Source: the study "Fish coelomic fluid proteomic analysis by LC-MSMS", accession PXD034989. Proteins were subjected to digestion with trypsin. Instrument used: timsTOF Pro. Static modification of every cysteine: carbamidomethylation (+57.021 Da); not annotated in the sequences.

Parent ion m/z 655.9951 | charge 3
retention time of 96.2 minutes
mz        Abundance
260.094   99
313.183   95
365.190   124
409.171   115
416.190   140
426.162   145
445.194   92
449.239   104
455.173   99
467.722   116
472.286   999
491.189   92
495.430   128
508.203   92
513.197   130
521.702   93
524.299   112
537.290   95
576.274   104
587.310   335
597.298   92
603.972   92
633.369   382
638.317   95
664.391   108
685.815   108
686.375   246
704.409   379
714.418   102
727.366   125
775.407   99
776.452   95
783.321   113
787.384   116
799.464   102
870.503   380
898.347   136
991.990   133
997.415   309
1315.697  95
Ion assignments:
- y4, 472.286
- y5 +D, 587.310
- y6 +V, 686.375
- y7 +I, 799.464
- y8 +A, 870.503
- b6, 783.321
- b7 +D, 898.347
- b8 +V, 997.415
- b4-H2O, 455.173
- int(FYD), 426.162
Proposed peptide: EDEVFYDVVAIVDPVTR - 0.99
PTMs: none
Molecular formula: C89H136N20O30
Intensity explained: 43%
Order taken from the database: E1-Y6, P14-R17